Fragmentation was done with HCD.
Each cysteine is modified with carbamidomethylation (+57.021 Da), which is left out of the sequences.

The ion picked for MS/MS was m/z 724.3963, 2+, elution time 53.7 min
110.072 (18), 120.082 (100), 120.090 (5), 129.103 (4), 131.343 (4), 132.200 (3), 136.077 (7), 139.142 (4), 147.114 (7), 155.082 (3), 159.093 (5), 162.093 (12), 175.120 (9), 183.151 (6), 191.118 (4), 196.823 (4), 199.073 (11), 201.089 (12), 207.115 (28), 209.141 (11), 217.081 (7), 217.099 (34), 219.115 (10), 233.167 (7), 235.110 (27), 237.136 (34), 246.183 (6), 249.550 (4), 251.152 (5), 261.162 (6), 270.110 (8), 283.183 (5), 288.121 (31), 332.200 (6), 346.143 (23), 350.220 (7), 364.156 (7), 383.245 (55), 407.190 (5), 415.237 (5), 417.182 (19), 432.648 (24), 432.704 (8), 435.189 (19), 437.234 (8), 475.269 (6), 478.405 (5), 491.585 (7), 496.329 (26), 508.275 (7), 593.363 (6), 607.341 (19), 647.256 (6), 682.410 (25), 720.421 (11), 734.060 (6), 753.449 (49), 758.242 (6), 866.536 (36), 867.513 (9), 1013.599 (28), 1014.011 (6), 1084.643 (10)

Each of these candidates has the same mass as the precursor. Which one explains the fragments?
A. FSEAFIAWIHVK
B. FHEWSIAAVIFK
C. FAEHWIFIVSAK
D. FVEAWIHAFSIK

Select A (FSEAFIAWIHVK). Matched b and y ions per candidate: 13 for A, 1 for B, 2 for C and 1 for D.

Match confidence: 99%
Peak labels: y1 at 147.114, y2 at 246.183, y3 at 383.245, y4 at 496.329, y5 at 682.410, y6 at 753.449, y7 at 866.536, y8 at 1013.599, y9 at 1084.643, y10 2+ at 607.341, b2 at 235.110, b3 at 364.156, b4 at 435.189, y1-H2O at 129.103, b2-H2O at 217.099, b3-H2O at 346.143, b4-H2O at 417.182, a2 at 207.115, internal-AF-CO at 191.118, internal-EA at 201.089, internal-HV-CO at 209.141, internal-AF at 219.115, internal-FI-CO at 233.167, internal-HV at 237.136, internal-IH at 251.152, internal-FI at 261.162, internal-SEA-H2O at 270.110, internal-SEA at 288.121, internal-AFI at 332.200, internal-IHV at 350.220, internal-WIH at 437.234, internal-AWIH at 508.275, imm. H at 110.072, imm. F at 120.082, imm. W at 159.093